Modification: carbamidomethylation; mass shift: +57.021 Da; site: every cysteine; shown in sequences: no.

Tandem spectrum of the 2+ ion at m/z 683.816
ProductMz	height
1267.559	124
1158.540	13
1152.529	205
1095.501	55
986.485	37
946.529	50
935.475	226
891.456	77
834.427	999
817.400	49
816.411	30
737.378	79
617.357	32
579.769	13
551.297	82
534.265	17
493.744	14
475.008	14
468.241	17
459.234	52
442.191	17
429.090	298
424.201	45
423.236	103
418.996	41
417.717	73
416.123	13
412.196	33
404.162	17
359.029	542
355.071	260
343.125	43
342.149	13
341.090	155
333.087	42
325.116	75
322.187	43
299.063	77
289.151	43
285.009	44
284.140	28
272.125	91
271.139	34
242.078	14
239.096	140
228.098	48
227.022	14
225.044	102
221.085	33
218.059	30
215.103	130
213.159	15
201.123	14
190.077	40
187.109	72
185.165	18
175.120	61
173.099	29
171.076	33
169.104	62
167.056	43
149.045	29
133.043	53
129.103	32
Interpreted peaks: y1 +R = 175.120; y2 +F = 322.187; y3 +T = 423.236; y4 +Q = 551.297; y5 +W = 737.378; y6 +P = 834.427; y6++ = 417.717; y7 +T = 935.475; y7++ = 468.241; y8 +C = 1095.501; y9 +G = 1152.529; y10 +D = 1267.559; b2 +VD = 215.103; b3 +G = 272.125; y4-NH3 = 534.265; y6-H2O = 816.411; y6-NH3 = 817.400; y7-H2O++ = 459.234; a2 = 187.109; internal GC = 218.059; internal PW = 284.140; internal DGC = 333.087; internal PWQ = 412.196; imm. C(cam) = 133.043
Leading candidate: VDGCTPWQTFR
How sure: secure, 99%
Close rivals: none
Explained intensity: 51% | Neutral mass: 1365.617 Da

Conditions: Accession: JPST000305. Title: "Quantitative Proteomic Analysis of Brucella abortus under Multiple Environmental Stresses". The sample was obtained from Brucella abortus. Brucella abortus was exposed for 3 h to seven single stresses (serum, nutrient starvation, acid/heat/salt/osmotic, peroxide/nitric oxide, oxygen deficiency, iron limitation, polymyxin B) and a combined multi-stress, then compared with a control grown in tryptic soy broth. Label-free proteomics quantified the proteome changes, with two biological and two technical replicates per condition. Recorded for this sample: strain: 104-M; material: cells. Enzyme: trypsin. Instrument used: Q Exactive.